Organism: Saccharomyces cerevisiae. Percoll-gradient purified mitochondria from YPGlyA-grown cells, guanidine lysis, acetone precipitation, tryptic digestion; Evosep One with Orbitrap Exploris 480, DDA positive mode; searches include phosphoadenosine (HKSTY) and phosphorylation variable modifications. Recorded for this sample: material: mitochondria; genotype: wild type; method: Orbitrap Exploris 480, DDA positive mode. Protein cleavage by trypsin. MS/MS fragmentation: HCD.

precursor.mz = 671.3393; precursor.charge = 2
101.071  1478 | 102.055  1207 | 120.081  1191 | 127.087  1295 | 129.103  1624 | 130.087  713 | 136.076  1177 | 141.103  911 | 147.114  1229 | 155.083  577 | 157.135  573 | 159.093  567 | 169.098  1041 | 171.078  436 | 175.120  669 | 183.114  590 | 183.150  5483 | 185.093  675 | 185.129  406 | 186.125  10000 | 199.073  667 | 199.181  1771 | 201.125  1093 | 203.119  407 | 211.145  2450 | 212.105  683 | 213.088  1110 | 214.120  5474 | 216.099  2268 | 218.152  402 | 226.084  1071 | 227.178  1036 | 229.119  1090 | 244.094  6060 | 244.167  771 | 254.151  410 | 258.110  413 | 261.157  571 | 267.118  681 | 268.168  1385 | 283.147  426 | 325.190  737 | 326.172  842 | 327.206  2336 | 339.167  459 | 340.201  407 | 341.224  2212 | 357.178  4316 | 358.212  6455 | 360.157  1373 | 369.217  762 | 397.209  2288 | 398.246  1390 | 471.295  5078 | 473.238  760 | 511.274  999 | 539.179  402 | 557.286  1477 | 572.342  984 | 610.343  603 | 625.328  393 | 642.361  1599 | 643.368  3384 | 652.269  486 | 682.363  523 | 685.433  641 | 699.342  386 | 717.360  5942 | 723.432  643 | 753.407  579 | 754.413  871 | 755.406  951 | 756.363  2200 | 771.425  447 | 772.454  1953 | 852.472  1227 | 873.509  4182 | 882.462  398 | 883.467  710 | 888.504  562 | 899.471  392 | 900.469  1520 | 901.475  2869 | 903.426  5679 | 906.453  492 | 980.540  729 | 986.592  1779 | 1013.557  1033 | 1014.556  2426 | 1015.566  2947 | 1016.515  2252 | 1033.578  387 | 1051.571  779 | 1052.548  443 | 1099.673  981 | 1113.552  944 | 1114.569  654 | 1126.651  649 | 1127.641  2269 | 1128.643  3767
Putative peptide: LDPLGEPFDPNK
Estimated confidence: 99%
Modifications: none
Theoretical neutral mass: 1340.6612 Da
Share of listed intensity explained: 22%
Cleavages seen: 8 of 11
Protein: GrpE protein homolog, mitochondrial (MGE1, P38523)
Observed mass: 1340.664 Da
Residues whose order the peaks leave open: L1-D2, G5-E6, P7-F8
Explained peaks: 102.055 imm. E, 120.081 imm. F, 129.103 y1-H2O, 130.087 y1-NH3, 147.114 y1, 201.125 a2, 229.119 b2, 261.157 y2, 326.172 b3, 340.201 y3-H2O, 358.212 y3, 473.238 y4, 557.286 y10(2+), 625.328 b6, 699.342 y6-H2O, 717.360 y6, 903.426 y8, 1016.515 y9, 1113.552 y10